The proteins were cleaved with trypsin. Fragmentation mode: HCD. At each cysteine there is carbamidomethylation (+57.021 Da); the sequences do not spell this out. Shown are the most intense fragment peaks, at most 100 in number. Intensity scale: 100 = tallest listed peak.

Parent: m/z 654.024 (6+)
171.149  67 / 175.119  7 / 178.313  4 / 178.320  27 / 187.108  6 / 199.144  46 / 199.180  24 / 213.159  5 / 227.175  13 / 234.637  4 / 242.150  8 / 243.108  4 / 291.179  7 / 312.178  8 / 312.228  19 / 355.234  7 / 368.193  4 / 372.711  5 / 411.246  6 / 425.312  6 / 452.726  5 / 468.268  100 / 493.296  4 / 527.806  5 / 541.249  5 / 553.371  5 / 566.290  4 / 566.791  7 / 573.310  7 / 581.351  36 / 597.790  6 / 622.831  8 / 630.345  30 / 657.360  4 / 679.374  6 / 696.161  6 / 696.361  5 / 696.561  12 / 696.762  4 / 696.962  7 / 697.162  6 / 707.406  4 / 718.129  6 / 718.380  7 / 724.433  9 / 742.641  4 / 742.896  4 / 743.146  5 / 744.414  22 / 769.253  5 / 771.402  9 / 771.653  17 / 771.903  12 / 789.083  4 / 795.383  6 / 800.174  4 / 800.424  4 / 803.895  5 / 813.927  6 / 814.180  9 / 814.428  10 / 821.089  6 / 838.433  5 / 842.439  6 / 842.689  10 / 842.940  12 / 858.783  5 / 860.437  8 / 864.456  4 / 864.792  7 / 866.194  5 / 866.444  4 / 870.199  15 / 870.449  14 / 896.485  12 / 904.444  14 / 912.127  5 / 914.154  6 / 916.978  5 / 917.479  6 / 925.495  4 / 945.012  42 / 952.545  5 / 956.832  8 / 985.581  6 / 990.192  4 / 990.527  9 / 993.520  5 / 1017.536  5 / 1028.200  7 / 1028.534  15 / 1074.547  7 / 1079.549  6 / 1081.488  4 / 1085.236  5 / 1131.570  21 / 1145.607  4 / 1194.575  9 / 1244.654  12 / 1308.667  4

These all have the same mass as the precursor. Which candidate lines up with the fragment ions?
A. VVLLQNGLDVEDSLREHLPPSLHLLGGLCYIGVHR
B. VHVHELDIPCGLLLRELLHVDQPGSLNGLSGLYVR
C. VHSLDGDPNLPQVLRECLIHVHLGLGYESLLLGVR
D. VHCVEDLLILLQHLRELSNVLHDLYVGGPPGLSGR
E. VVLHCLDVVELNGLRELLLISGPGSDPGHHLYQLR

Answer: A
b and y ion matches: 29 for A, 1 for B, 1 for C, 3 for D and 5 for E.

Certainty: confident, 99%
Annotation: 171.149 a2+; 175.119 y1+; 199.144 b2+; 199.180 int(LL-CO); 213.159 int(VL); 227.175 int(LL); 234.637 y4++; 242.150 int(LQ); 243.108 int(QN); 291.179 y5++; 312.178 y2+; 312.228 b3+; 355.234 int(LLQ); 372.711 y6++; 411.246 y3+; 425.312 b4+; 452.726 y7++; 468.268 y4+; 553.371 b5+; 566.290 y10++; 581.351 y5+; 622.831 y11++; 630.345 y17+++; 679.374 y12++; 707.406 b7-NH3+; 724.433 b7+; 744.414 y6+; 896.485 y16++; 904.444 y7+; 945.012 y17++; 952.545 b9+; 956.832 y25+++; 1017.536 y8+; 1028.200 y27+++; 1028.534 y27+++ iso1; 1074.547 y9+; 1131.570 y10+; 1244.654 y11+